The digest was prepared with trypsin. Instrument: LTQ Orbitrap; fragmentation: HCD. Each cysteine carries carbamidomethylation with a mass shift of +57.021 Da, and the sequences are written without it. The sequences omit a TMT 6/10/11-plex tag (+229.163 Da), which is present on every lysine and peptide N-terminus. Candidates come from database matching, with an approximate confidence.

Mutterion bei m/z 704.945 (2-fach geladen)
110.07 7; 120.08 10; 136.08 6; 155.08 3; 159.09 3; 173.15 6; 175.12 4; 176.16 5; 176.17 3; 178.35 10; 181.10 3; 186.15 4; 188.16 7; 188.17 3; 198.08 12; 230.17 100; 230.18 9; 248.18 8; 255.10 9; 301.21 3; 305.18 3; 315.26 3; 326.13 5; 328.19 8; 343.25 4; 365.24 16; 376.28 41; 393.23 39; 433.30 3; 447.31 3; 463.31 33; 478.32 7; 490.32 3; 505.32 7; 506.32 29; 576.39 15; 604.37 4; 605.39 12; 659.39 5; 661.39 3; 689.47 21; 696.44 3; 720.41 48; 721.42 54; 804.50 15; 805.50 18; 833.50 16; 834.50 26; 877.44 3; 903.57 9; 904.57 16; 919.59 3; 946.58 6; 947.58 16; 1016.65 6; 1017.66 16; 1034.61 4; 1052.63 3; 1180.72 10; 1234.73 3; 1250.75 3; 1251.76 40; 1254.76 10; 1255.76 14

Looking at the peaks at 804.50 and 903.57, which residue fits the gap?
gap=99.07; residue=valine (V); residue mass=99.07

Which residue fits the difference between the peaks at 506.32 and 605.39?
The two peaks differ by 99.07; this matches valine (V), residue mass 99.07.

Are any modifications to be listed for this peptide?
No reportable modification.

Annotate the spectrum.
376.28: y(1), 463.31: y(2), 576.39: y(3), 689.47: y(4), 804.50: y(5), 903.57: y(6), 1016.65: y(7), 393.23: b(1), 506.32: b(2), 605.39: b(3), 720.41: b(4), 833.50: b(5), 946.58: b(6), 365.24: a(1), 478.32: a(2), 805.50: a(5), 328.19: internal LVD, 136.08: Y immonium, 230.17: whole tag

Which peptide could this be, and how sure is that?
YLVDLISK
Match probability: 0.99

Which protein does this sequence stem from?
Probable ATP-dependent RNA helicase DDX60 (DDX60, Q8IY21, Homo sapiens), residues 71 to 78.

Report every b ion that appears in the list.
b1, b2, b3, b4, b5 and b6.

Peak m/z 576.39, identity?
You are looking at y(3) at m/z 576.39, which corresponds to the last 3 residues (ISK), charge 1+.